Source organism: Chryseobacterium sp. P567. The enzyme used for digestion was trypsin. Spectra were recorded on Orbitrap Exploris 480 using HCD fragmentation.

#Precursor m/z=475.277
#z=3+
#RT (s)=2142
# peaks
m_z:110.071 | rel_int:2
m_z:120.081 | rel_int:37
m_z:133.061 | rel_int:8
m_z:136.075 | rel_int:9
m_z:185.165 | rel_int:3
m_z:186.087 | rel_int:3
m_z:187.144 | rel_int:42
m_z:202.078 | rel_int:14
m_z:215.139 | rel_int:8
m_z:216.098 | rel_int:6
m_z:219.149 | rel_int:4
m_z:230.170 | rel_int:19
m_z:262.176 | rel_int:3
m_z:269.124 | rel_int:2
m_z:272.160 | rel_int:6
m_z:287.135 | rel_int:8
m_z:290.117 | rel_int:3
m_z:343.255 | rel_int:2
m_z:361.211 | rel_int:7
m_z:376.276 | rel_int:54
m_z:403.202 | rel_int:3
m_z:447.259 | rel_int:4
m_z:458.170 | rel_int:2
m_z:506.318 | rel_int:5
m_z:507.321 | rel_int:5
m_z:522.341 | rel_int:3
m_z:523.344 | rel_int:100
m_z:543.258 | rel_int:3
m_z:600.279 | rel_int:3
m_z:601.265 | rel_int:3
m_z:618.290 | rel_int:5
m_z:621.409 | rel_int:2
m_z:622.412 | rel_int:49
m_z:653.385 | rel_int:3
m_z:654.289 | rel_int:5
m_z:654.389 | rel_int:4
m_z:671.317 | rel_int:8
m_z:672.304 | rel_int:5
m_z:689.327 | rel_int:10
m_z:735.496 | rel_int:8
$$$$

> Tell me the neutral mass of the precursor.
The m/z less the proton mass (1.00728), all multiplied by 3, is 1422.809 Da.

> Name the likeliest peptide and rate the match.
TLGMTNALVFK[TMT6plex]
ID confidence: very strong
Lower-ranked matches: -

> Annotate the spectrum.
120.08 is Imm-F, 186.09 is int NA, 187.14 is a2, 215.14 is b2, 216.10 is int TN, 230.17 is intact tag, 262.18 is y2(2+), 269.12 is int TNA-H2O, 272.16 is b3, 287.14 is int TNA, 290.12 is int GMT, 376.28 is y1, 403.20 is b4, 506.32 is y2-NH3, 523.34 is y2, 600.28 is b6-H2O, 601.27 is b6-NH3, 618.29 is b6, 622.41 is y3, 671.32 is b7-H2O, 672.30 is b7-NH3, 689.33 is b7, 735.50 is y4